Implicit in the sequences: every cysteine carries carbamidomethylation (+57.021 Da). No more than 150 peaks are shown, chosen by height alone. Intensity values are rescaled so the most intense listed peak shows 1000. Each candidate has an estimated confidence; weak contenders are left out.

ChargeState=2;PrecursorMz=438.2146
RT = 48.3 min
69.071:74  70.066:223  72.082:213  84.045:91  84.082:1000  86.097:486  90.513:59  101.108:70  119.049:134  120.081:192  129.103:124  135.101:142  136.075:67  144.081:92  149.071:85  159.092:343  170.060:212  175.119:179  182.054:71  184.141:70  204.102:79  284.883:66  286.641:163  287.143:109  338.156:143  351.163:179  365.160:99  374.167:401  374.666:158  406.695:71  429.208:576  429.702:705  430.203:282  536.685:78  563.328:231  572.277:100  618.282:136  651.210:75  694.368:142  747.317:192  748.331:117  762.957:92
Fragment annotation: 84.045: immonium E-H2O, 84.082: immonium K-NH3, 101.108: a1+, 175.119: y1+, 286.641: b5++, 287.143: b5++ isotope, 351.163: b6++, 365.160: y6-H2O++, 374.167: y6++, 374.666: y6++ isotope, 429.208: parent-H2O++, 429.702: parent-NH3++, 430.203: parent-NH3++ isotope, 572.277: b5+, 618.282: y5+, 747.317: y6+
Best hit: KEQGEER, more likely than not
Precursor neutral mass: 874.415 Da

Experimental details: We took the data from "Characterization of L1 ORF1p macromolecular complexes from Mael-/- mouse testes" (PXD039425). This one is from Mus musculus. Sample conditions: strain: C57BL/6; material: testis extract; genotype: Mael knockout; time: 3 months of age; treatment: anti-ORF1p immunoprecipitation; extract: 300 mM KCl wash; rnase treatment: none. The peptides result from digestion with trypsin. Instrument: Q Exactive; fragmentation: HCD.